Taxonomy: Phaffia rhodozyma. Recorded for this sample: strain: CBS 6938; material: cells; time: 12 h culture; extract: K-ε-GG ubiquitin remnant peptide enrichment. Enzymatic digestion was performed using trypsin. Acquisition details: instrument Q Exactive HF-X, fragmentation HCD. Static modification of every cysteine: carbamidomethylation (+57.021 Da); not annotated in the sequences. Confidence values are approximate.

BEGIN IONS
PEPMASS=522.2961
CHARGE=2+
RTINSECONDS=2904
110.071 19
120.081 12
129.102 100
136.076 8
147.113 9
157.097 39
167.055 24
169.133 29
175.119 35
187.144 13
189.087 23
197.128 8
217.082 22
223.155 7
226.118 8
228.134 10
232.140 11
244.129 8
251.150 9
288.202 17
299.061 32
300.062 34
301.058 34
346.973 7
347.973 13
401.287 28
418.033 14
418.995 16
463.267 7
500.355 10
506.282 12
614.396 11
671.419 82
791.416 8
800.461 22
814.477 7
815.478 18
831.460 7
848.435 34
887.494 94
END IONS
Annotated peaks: 175.119 is y1 +R, 288.202 is y2 +L, 401.287 is y3 +L, 500.355 is y4 +V, 614.396 is y5 +N, 671.419 is y6 +G, 800.461 is y7 +E, 887.494 is y8 +S, 157.097 is b2 +GV, 244.129 is b3 +S, 226.118 is b3-H2O, 129.102 is a2, 189.087 is internal SE-CO, 217.082 is internal SE
Peptide candidates:
- GVSEGNVLLR (99%)
Mods: none
Chemical formula: C44H78N14O15
Bond coverage: 8 of 9
Protein: Aldo/keto reductase family proteins (A0A0F7SJ59)
Organism: Phaffia rhodozyma
Measured neutral mass: 1042.578 Da